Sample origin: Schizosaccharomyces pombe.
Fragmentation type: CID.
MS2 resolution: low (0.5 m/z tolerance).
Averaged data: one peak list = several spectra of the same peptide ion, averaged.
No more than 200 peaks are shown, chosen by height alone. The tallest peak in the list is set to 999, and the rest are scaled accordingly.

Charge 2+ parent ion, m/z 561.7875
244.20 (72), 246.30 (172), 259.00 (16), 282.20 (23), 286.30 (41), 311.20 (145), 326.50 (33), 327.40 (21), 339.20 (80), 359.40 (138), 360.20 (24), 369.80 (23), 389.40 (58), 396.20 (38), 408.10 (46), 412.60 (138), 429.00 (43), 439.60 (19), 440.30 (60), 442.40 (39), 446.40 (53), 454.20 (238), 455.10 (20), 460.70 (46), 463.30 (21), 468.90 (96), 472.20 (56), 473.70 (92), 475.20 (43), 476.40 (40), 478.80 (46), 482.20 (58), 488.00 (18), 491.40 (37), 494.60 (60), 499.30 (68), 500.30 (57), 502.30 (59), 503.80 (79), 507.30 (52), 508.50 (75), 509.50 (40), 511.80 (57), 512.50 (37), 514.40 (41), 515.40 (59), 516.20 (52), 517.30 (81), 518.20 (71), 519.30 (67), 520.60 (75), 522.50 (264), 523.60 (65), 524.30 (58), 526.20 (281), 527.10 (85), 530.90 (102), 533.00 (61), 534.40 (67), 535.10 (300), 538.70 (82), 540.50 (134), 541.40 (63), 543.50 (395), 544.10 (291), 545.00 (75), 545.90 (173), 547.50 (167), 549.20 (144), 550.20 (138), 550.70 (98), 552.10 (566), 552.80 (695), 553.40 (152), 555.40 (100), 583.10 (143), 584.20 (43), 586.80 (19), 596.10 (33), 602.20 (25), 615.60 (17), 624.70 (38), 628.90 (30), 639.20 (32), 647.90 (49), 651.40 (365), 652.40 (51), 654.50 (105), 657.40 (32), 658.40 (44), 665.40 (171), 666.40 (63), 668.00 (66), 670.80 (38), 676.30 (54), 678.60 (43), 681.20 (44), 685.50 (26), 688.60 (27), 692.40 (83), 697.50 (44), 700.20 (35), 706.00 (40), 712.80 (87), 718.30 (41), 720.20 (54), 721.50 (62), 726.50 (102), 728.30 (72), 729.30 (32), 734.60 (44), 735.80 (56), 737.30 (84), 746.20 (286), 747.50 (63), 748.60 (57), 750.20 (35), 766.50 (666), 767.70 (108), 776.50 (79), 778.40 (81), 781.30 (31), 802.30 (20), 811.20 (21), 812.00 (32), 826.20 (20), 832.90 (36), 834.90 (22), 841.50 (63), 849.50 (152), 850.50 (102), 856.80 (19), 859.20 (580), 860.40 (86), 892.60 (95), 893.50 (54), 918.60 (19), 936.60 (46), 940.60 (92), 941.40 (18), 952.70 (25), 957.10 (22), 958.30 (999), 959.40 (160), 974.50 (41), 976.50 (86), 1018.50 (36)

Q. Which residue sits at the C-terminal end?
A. Lysine, written K.

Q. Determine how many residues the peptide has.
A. 10 amino acid residues.

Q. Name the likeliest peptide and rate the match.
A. EGGLDEYLVK (99%)

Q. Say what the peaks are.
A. y2 246.30, y3 359.40, y4 522.50, y5 651.40, y6 766.50, y8 936.60, y8++ 468.90, b3 244.20, b9 976.50, y8-H2O 918.60, b5-H2O 454.20, a8 849.50, p-H2O++ 552.80, y3 isotope 360.20, b5-H2O isotope 455.10, y4 isotope 523.60, y5 isotope 652.40

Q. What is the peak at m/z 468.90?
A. Identity of m/z 468.90: y8++ - the last 8 residues (GLDEYLVK), charge 2+.

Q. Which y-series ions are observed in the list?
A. y2, y3, y4, y5, y6 and y8.

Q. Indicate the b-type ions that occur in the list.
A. b3 and b9.

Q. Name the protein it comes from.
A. Large ribosomal subunit protein bL28m (mrpl24, O60091), residues 88 to 97.